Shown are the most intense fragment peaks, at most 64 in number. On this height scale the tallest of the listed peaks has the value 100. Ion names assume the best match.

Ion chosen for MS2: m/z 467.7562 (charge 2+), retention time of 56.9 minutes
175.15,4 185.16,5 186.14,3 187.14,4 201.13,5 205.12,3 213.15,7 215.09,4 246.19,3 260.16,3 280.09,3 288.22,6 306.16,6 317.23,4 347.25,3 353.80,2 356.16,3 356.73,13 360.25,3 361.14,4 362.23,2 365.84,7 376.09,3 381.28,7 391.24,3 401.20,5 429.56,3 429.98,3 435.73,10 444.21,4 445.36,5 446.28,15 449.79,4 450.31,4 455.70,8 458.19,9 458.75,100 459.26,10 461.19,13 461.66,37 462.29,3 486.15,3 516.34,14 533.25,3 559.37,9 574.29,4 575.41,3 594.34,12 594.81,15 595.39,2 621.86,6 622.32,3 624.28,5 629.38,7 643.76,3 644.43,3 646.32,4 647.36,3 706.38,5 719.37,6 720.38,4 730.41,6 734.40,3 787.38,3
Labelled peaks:
175.15	y1 +R
516.34	y4 +NNL
730.41	y6 +TL
787.38	y7 +G
205.12	b2 +FG
306.16	b3 +T
533.25	b5 +LN
647.36	b6 +N
356.73	y6-H2O^2+
187.14	b2-H2O
401.20	b4-H2O
458.75	parent-H2O^2+
Putative IDs:
#1 FGTLNNLR 99%
Modifications: none | Chemical formula: C41H67N13O12 | Error: -5.7 ppm | Share of listed intensity explained: 35% | Taxon: Prymnesium parvum | Neutral mass: 933.498 Da | Residues the ladder does not order: none

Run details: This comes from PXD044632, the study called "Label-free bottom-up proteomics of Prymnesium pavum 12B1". Sample from Prymnesium parvum. Proteolytic enzyme: trypsin. Instrument: Orbitrap Fusion, CID. MS2 resolution: low (0.5 m/z tolerance).